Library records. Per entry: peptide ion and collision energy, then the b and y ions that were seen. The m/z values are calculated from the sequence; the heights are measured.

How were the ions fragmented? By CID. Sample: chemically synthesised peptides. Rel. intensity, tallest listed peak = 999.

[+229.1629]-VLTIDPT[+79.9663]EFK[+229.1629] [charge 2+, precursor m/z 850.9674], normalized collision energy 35
329.239	30	b(1)
376.276	70	y(1)
442.323	40	b(2)
523.344	70	y(2)
543.370	50	b(3)
652.387	110	y(3)
656.454	70	b(4)
771.481	999	b(5)
833.401	240	y(4)
930.453	370	y(5)
1045.480	30	y(6)
1158.565	20	y(7)
1178.591	20	b(8)
1259.612	20	y(8)
1325.659	30	b(9)
1372.696	20	y(9)

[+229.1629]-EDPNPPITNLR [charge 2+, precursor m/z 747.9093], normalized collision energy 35
359.213	90	b(1)
402.246	40	y(3)
474.240	849	b(2)
503.294	20	y(4)
685.335	150	b(4)
713.430	20	y(6)
782.388	10	b(5)
810.483	130	y(7)
924.526	10	y(8)
992.525	30	b(7)
1021.579	999	y(9)
1136.606	40	y(10)
1320.700	20	b(10)

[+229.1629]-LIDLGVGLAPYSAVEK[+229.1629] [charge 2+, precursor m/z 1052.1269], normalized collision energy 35
343.254	90	b(1)
376.276	120	y(1)
456.338	120	b(2)
505.318	120	y(2)
571.365	729	b(3)
604.387	80	y(3)
675.424	70	y(4)
684.449	210	b(4)
741.471	420	b(5)
762.456	110	y(5)
840.539	450	b(6)
897.561	370	b(7)
925.519	40	y(6)
1010.645	470	b(8)
1022.572	999	y(7)
1081.682	629	b(9)
1093.609	490	y(8)
1206.693	130	y(9)
1263.715	609	y(10)
1341.798	30	b(11)
1362.783	110	y(11)
1419.804	290	y(12)
1428.830	20	b(12)
1499.867	20	b(13)
1532.889	340	y(13)
1598.936	50	b(14)
1647.916	100	y(14)
1727.978	60	b(15)
1761.000	60	y(15)

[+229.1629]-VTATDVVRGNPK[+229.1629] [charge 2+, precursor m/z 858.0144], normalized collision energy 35
329.239	180	b(1)
376.276	402	y(1)
430.286	83	b(2)
473.328	513	y(2)
499.819	305	y(7)^2
501.323	166	b(3)
536.322	28	b(8)^2
557.333	42	y(8)^2
564.832	55	b(9)^2
587.371	83	y(3)
602.371	69	b(4)
607.856	28	y(9)^2
621.854	139	b(10)^2
643.375	125	y(10)^2
644.393	291	y(4)
670.380	125	b(11)^2
693.899	97	y(11)^2
717.398	999	b(5)
800.494	180	y(5)
816.466	402	b(6)
899.562	153	y(6)
915.535	153	b(7)
998.631	833	y(7)
1071.636	180	b(8)
1113.658	125	y(8)
1128.657	42	b(9)
1214.705	194	y(9)
1242.700	347	b(10)
1285.743	180	y(10)
1339.753	139	b(11)
1386.790	402	y(11)

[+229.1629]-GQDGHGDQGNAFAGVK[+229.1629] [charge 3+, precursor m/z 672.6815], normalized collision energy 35
362.682	30	b(5)^2
375.739	20	y(5)^2
376.276	320	y(1)
391.193	30	b(6)^2
415.250	10	b(2)
448.707	130	b(7)^2
475.344	100	y(2)
512.736	170	b(8)^2
530.277	180	b(3)
532.366	559	y(3)
541.247	110	b(9)^2
560.819	30	y(9)^2
587.299	60	b(4)
598.268	450	b(10)^2
603.403	519	y(4)
618.333	50	y(10)^2
633.787	999	b(11)^2
646.843	130	y(11)^2
707.321	509	b(12)^2
715.373	30	y(12)^2
724.358	100	b(5)
742.839	509	b(13)^2
743.884	200	y(13)^2
750.471	350	y(5)
771.350	240	b(14)^2
781.379	30	b(6)
801.397	30	y(14)^2
820.884	120	b(15)^2
821.508	220	y(6)
865.426	20	y(15)^2
896.406	70	b(7)
935.551	50	y(7)
992.573	70	y(8)
1024.465	20	b(8)
1081.486	10	b(9)
1120.631	20	y(9)
1292.680	10	y(11)

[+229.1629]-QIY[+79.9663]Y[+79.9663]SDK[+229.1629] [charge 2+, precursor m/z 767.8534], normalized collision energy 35
358.229	290	b(1)
376.276	999	y(1)
471.313	190	b(2)
491.303	70	y(2)
532.701	10	y(5)^2
578.335	60	y(3)
589.243	10	y(6)^2
714.343	130	b(3)
821.364	50	y(4)
957.372	30	b(4)
1044.404	50	b(5)
1064.394	170	y(5)
1159.431	889	b(6)
1177.478	270	y(6)

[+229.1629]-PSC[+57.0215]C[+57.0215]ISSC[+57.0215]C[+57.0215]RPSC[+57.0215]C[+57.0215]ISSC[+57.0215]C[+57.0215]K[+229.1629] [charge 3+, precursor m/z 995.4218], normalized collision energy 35
376.276	281	y(1)
414.255	187	b(2)
435.704	31	y(5)^2
492.246	31	y(6)^2
536.306	312	y(2)
572.262	31	y(7)^2
574.286	156	b(3)
652.277	94	y(8)^2
696.337	312	y(3)
734.316	468	b(4)
744.319	125	y(10)^2
749.317	468	b(10)^2
783.369	531	y(4)
797.843	94	b(11)^2
822.370	281	y(11)^2
841.359	156	b(12)^2
847.400	812	b(5)
870.401	999	y(5)
902.385	375	y(12)^2
921.375	375	b(13)^2
934.432	531	b(6)
982.400	531	y(13)^2
983.485	375	y(6)
1001.390	312	b(14)^2
1021.464	219	b(7)
1025.917	250	y(14)^2
1057.932	406	b(15)^2
1069.432	780	y(15)^2
1101.448	219	b(16)^2
1125.974	406	y(16)^2
1143.516	468	y(7)
1144.964	219	b(17)^2
1181.495	281	b(8)
1205.990	531	y(17)^2
1224.979	343	b(18)^2
1286.005	500	y(18)^2
1303.547	250	y(8)
1304.995	468	b(19)^2
1329.521	531	y(19)^2
1341.526	125	b(9)
1390.578	94	y(9)
1487.631	812	y(10)
1497.627	156	b(10)
1643.732	62	y(11)

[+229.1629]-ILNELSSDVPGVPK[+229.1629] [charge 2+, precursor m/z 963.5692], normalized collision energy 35
343.254	50	b(1)
376.276	60	y(1)
456.338	50	b(2)
473.328	999	y(2)
570.381	50	b(3)
572.397	40	y(3)
629.418	70	y(4)
699.424	170	b(4)
726.471	789	y(5)
812.508	180	b(5)
825.540	370	y(6)
899.540	120	b(6)
940.567	50	y(7)
986.572	40	b(7)
1027.599	60	y(8)
1101.599	759	b(8)
1114.631	110	y(9)
1200.667	829	b(9)
1227.715	70	y(10)
1297.720	20	b(10)
1354.742	80	b(11)
1356.757	30	y(11)
1453.810	549	b(12)
1470.800	50	y(12)
1583.884	50	y(13)

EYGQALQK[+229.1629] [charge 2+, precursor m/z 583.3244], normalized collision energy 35
293.113	10	b(2)
344.731	50	y(4)^2
350.135	20	b(3)
376.276	659	y(1)
408.761	40	y(5)^2
437.271	120	y(6)^2
478.193	50	b(4)
504.334	999	y(2)
518.803	30	y(7)^2
549.230	100	b(5)
617.418	529	y(3)
662.314	160	b(6)
688.456	370	y(4)
790.373	80	b(7)
816.514	20	y(5)
873.536	60	y(6)

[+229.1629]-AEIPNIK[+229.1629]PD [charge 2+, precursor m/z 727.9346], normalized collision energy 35
231.098	20	y(2)
301.207	110	b(1)
430.250	689	b(2)
456.771	20	y(6)^2
513.313	10	y(7)^2
543.334	519	b(3)
577.835	20	y(8)^2
588.355	70	y(3)
612.889	999	b(7)^2
640.387	20	b(4)
661.416	60	b(8)^2
701.440	310	y(4)
754.430	60	b(5)
815.482	30	y(5)
867.514	100	b(6)
912.535	729	y(6)
1025.619	260	y(7)
1154.662	80	y(8)
1224.772	10	b(7)

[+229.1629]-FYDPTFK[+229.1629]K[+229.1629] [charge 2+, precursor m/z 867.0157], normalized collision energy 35
376.276	40	y(1)
377.239	60	b(1)
540.302	739	b(2)
597.368	10	y(6)^2
655.329	999	b(3)
679.381	50	b(7)^2
733.534	40	y(2)
752.382	10	b(4)
880.602	20	y(3)
981.650	10	y(4)
1000.498	20	b(6)
1078.703	959	y(5)
1193.729	70	y(6)
1356.793	50	y(7)
1357.756	50	b(7)